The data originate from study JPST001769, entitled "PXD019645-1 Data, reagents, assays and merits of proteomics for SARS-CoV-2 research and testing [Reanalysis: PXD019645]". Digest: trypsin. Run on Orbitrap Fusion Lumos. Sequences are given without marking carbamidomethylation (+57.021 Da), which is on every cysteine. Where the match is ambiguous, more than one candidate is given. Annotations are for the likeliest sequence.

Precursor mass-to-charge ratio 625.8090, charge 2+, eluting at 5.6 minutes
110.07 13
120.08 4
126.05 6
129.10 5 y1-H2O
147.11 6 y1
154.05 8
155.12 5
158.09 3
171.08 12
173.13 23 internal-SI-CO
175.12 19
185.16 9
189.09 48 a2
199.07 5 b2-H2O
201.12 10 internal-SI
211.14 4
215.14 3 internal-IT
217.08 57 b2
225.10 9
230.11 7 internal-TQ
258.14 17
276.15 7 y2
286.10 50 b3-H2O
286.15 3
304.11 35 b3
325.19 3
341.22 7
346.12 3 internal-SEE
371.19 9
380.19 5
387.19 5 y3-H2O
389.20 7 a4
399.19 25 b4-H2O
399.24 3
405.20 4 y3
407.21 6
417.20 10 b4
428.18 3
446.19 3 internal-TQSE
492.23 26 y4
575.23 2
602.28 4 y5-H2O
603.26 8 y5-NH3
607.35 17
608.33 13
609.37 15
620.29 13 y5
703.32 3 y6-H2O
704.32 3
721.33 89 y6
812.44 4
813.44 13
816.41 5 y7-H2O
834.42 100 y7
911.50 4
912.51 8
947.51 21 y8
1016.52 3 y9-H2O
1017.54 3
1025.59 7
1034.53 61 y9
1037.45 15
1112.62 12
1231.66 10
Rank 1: SESIITQSEEK [0.99]
PTMs: none | Elemental formula: C51H87N13O23 | Calculated monoisotopic mass: 1249.6038 Da | Intensity explained: 70% | Bonds covered: 9 of 10 | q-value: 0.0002